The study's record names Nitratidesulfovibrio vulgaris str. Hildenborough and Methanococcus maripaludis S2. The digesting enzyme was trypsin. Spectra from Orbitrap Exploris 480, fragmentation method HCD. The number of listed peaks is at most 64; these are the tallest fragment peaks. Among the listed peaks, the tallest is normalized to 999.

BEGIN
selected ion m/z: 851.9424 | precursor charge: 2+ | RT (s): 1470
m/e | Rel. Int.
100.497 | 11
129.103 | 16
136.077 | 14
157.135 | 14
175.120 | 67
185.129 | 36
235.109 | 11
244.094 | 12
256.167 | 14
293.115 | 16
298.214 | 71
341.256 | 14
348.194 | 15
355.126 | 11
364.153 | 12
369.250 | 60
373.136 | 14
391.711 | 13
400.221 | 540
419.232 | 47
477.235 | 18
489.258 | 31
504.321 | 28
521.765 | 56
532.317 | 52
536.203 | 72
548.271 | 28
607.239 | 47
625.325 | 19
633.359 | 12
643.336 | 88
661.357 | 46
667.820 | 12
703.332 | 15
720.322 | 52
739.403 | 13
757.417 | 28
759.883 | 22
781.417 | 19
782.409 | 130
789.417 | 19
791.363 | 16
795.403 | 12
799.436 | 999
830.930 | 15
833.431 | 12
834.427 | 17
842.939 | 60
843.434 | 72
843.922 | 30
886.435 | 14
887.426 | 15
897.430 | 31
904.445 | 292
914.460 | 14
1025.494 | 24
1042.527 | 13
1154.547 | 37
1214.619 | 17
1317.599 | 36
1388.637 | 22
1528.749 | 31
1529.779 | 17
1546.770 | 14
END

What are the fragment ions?
* 136.077 = Y immonium
* 157.135 = a2
* 175.120 = y1
* 185.129 = b2
* 235.109 = internal AY
* 244.094 = internal QD
* 256.167 = internal ALA
* 293.115 = internal YE
* 298.214 = b3
* 341.256 = a4
* 348.194 = internal LAY
* 355.126 = internal EQD-H2O
* 364.153 = internal AYE
* 369.250 = b4
* 373.136 = internal EQD
* 419.232 = internal ALAY
* 477.235 = internal LAYE
* 489.258 = y3
* 504.321 = a5
* 521.765 = y8++
* 532.317 = b5
* 536.203 = internal YEQD
* 625.325 = internal PGRWQ
* 633.359 = a6
* 661.357 = b6
* 667.820 = y10++
* 703.332 = y11++
* 759.883 = y12++
* 782.409 = y6-NH3
* 789.417 = b7
* 795.403 = y13++
* 799.436 = y6
* 842.939 = parent-H2O++
* 843.434 = parent-NH3++
* 886.435 = b8-H2O
* 887.426 = b8-NH3
* 897.430 = y7-NH3
* 904.445 = b8
* 914.460 = y7
* 1025.494 = y8-NH3
* 1042.527 = y8
* 1154.547 = y9-NH3
* 1214.619 = b11
* 1317.599 = y10-NH3
* 1388.637 = y11-NH3
* 1528.749 = b13

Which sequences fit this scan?
* LALAYEQDPGRWQR (prob. 0.99)

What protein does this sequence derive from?
Adenosylhomocysteinase (ahcY, Q72EH1, Nitratidesulfovibrio vulgaris), residues 179 to 192.

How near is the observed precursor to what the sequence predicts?
Error +6.8 ppm vs. calculated m/z 851.9366.

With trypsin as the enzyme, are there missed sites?
1 found, after R11.

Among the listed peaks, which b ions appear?
b2, b3, b4, b5, b6, b7, b8, b11 and b13.